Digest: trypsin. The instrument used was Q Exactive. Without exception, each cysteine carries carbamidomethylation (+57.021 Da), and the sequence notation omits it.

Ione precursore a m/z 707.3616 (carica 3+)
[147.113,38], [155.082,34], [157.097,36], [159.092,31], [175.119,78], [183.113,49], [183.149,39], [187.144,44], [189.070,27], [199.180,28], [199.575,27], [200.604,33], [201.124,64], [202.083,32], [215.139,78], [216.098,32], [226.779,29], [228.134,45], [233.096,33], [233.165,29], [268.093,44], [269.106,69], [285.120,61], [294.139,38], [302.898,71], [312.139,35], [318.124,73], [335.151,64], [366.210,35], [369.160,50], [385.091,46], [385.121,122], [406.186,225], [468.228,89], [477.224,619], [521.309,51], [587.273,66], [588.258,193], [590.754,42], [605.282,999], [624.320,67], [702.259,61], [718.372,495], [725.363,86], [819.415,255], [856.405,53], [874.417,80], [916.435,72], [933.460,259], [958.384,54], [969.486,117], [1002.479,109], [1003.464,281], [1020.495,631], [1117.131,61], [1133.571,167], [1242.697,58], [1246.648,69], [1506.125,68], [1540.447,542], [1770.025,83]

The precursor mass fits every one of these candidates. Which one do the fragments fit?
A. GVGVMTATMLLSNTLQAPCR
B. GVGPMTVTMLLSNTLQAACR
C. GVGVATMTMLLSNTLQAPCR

It is B, GVGPMTVTMLLSNTLQAACR.

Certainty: 99%
Interpreted peaks: 155.082 [int. GP] | 157.097 [b2+] | 175.119 [y1+] | 183.113 [int. TV-H2O] | 187.144 [int. TL-CO] | 201.124 [int. TV] | 202.083 [int. SN] | 215.139 [int. TL] | 216.098 [int. NT] | 233.096 [int. MT] | 318.124 [y2-NH3+] | 335.151 [y2+] | 406.186 [y3+] | 477.224 [y4+] | 588.258 [y5-NH3+] | 605.282 [y5+] | 624.320 [b7-H2O+] | 718.372 [y6+] | 725.363 [b8-H2O+] | 819.415 [y7+] | 856.405 [b9-H2O+] | 874.417 [b9+] | 916.435 [y8-NH3+] | 933.460 [y8+] | 969.486 [b10-H2O+] | 1002.479 [y9-H2O+] | 1003.464 [y9-NH3+] | 1020.495 [y9+] | 1133.571 [y10+] | 1246.648 [y11+]